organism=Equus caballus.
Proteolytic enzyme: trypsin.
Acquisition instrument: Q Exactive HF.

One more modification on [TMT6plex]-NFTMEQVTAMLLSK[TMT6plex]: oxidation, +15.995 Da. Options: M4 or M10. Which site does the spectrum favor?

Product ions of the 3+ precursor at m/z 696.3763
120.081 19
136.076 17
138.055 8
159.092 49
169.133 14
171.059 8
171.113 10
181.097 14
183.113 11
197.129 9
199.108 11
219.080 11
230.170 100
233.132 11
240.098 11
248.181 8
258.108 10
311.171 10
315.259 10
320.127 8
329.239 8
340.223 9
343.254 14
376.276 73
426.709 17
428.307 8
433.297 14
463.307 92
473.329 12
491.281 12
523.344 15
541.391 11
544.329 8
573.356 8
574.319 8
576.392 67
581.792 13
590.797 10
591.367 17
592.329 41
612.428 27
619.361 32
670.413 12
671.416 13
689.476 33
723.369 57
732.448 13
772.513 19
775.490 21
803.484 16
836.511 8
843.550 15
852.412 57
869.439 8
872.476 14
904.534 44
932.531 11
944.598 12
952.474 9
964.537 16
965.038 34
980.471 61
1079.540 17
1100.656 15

The observation of b4 at 723.369, b5 at 852.412 and b6 at 980.471 is consistent with M10 and inconsistent with M4. M10 carries the modification: [TMT6plex]-NFTMEQVTAM[Oxidation]LLSK[TMT6plex].

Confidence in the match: 0.99
Labelled peaks:
- 376.276: y1
- 463.307: y2
- 576.392: y3
- 689.476: y4
- 836.511: y5
- 491.281: b2
- 592.329: b3
- 723.369: b4
- 852.412: b5
- 980.471: b6
- 1079.540: b7
- 772.513: y5-CH4SO
- 843.550: y6-CH4SO
- 944.598: y7-CH4SO
- 574.319: b3-H2O
- 952.474: a6
- 219.080: internal-AM[Oxidation]
- 240.098: internal-EQ-H2O
- 258.108: internal-EQ
- 320.127: internal-TAM[Oxidation]
- 120.081: imm F
- 230.170: tag ion